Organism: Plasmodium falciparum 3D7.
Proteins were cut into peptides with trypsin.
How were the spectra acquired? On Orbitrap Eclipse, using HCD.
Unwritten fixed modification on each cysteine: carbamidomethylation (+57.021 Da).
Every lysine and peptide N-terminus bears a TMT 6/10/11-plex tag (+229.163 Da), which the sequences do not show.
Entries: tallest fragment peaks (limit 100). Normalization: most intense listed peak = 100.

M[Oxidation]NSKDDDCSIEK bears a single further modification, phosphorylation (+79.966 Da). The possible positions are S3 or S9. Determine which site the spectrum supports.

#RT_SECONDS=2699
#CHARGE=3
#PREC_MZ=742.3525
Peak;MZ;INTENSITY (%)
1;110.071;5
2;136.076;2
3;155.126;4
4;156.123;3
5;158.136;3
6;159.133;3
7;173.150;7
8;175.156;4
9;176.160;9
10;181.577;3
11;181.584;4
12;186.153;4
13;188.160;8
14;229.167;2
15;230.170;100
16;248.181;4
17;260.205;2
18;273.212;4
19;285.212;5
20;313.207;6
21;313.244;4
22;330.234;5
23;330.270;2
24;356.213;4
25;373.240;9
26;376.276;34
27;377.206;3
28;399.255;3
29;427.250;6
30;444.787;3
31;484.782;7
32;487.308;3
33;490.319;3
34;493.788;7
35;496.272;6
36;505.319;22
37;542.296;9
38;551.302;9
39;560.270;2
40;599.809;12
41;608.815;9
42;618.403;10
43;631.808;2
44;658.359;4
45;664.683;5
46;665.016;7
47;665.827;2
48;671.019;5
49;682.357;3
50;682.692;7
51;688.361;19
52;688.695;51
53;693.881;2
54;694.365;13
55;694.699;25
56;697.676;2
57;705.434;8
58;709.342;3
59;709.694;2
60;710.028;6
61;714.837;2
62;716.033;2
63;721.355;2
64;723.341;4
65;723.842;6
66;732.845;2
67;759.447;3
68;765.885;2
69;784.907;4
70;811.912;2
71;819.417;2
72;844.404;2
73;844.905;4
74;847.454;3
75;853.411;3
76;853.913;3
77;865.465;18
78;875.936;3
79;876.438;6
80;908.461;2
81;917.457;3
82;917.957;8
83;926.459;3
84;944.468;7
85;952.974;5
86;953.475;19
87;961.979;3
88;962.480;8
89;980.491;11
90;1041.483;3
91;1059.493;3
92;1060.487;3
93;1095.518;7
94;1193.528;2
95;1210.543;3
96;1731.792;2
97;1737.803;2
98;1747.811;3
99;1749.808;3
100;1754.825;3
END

There is a fit between y4 at 705.434, y5 at 865.465 and y6 at 980.491 and S3, and none between y4 at 705.434, y5 at 865.465 and y6 at 980.491 and S9. The modified residue is S3: M[Oxidation]NS[Phospho]KDDDCSIEK.

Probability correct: 99%
Labelled peaks: 230.170 [whole tag]; 376.276 [y1]; 505.319 [y2]; 865.465 [y5]; 980.491 [y6]; 618.403 [y3]; 962.480 [y6-H2O]; 705.434 [y4]; 1095.518 [y7]; 876.438 [y11-H3PO4++ isotope]; 710.028 [parent-H3PO4+++ isotope]; 427.250 [b2-CH4SO]; 875.936 [y11-H3PO4++]; 487.308 [y2-H2O]; 377.206 [b1]; 1210.543 [y8]; 847.454 [y5-H2O]; 709.694 [parent-H3PO4+++]; 560.270 [b3-H3PO4]; 1193.528 [y8-NH3]; 631.808 [b7-H3PO4++]